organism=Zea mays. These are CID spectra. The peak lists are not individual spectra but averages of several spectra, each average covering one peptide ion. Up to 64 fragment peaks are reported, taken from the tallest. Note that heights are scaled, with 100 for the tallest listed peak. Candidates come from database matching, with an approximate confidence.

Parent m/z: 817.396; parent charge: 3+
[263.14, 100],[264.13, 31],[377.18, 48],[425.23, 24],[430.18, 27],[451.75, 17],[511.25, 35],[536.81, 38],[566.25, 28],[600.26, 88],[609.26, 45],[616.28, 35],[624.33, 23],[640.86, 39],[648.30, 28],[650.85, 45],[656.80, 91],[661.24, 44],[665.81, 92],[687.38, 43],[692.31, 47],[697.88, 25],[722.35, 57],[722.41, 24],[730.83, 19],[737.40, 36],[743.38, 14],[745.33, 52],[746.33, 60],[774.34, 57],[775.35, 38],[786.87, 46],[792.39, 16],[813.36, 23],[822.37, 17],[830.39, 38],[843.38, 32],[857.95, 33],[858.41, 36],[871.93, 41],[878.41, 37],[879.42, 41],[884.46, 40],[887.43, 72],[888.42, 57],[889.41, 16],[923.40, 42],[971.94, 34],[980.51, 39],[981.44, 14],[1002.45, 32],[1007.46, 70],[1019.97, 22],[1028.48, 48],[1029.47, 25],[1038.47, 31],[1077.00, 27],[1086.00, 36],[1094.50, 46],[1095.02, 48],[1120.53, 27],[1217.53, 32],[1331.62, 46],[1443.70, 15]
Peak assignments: 263.14 y2, 377.18 y3, 692.31 y6, 878.41 y8, 1007.46 y9, 1120.53 y10, 661.24 b6, 774.34 b7, 887.43 b8, 1217.53 b11, 609.26 b11++, 665.81 b12++, 1443.70 b13, 722.35 b13++, 786.87 b14++, 830.39 b15++, 1094.50 b20++, 600.26 b11-H2O++, 656.80 b12-H2O++, 971.94 b18-H2O++, 1028.48 b19-H2O++, 1086.00 b20-NH3++, 746.33 a7, 430.18 internal DSLN, 775.35 b7 iso1, 879.42 y8 iso1, 888.42 b8 iso1, 889.41 b8 iso2, 1095.02 b20++ iso1
Best hit: GHSYSEIINESLIESVDSLNPF
Est. probability: 99%
PTMs: none
Share of listed intensity explained: 58%
Order taken from the database: G1-E6, N9-S11, D17-L19, P21-F22